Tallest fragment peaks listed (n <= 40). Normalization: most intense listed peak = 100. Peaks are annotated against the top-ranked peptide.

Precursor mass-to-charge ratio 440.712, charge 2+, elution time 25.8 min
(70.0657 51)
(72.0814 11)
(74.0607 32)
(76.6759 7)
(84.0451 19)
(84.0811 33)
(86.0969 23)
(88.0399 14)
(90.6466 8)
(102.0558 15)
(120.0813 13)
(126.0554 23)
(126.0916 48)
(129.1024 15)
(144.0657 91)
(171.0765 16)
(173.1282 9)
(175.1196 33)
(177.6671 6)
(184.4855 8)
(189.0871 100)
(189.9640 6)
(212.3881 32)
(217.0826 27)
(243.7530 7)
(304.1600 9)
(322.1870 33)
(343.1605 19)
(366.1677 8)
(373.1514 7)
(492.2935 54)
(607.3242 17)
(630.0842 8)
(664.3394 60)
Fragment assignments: 74.0607 T immonium, 88.0399 a(1), 120.0813 F immonium, 126.0916 K(ac)-NH3 immonium, 175.1196 y(1), 189.0871 a(2), 217.0826 b(2), 304.1600 y(4)^2+, 322.1870 y(2), 343.1605 int(GDK[+42.0106]), 492.2935 y(3), 607.3242 y(4), 664.3394 y(5)
Best hit: DTGDK[+42.0106]FR
P(correct): 99%
Calculated monoisotopic mass: 879.4086 Da; Share of listed intensity explained: 53%; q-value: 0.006; Protein: Spectrin beta chain, non-erythrocytic 1 (SPTBN1, Q01082); Protein's organism: Homo sapiens; Order not fixed by the main ion series: D1-T2

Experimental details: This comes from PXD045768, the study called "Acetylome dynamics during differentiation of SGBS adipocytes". Origin (species): Homo sapiens. Conditions of this sample: strain: SGBS; material: differentiating adipocytes (cells); treatment: adipogenic differentiation; extract: acetyl-lysine immunoaffinity enriched peptides. The protease used was trypsin. The measurements were made on Q Exactive HF.